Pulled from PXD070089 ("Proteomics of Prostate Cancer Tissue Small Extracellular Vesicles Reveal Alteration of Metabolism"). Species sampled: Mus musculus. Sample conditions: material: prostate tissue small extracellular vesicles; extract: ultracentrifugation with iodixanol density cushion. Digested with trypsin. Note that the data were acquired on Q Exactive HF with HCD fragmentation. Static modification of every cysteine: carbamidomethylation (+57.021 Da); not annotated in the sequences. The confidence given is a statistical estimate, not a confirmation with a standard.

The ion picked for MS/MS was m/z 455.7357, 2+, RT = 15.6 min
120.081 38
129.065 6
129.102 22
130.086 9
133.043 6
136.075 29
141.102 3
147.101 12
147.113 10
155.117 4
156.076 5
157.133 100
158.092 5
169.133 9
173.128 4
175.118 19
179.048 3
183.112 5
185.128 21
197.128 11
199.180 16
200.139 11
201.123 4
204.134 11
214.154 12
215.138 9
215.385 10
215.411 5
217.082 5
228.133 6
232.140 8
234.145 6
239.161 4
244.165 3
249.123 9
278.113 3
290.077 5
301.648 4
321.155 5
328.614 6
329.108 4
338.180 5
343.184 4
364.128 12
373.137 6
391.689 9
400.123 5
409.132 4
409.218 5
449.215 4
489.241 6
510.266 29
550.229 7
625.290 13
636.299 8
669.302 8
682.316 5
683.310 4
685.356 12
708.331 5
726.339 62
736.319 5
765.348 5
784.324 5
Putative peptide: AITDTAYR
ID confidence: 99%
Modified residues: none | Formula: C39H63N11O14 | Calculated mass: 909.4556 Da | Intensity explained: 46% | Bonds covered: 6 of 7 | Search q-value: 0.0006 | Protein match: Myosin-9 (Myh9, Q8VDD5) | Residues: 152-159 | Protein's organism: Mus musculus | Neutral mass: 909.457 Da | Order not fixed by the main ion series: A1-I2
Assignments: 136.08 (imm. Y) | 157.13 (a2) | 158.09 (y1-NH3) | 175.12 (y1) | 185.13 (b2) | 197.13 (internal IT-H2O) | 215.14 (internal IT) | 217.08 (internal TD) | 321.16 (y2-NH3) | 338.18 (y2) | 409.22 (y3) | 510.27 (y4) | 625.29 (y5) | 708.33 (y6-H2O) | 726.34 (y6)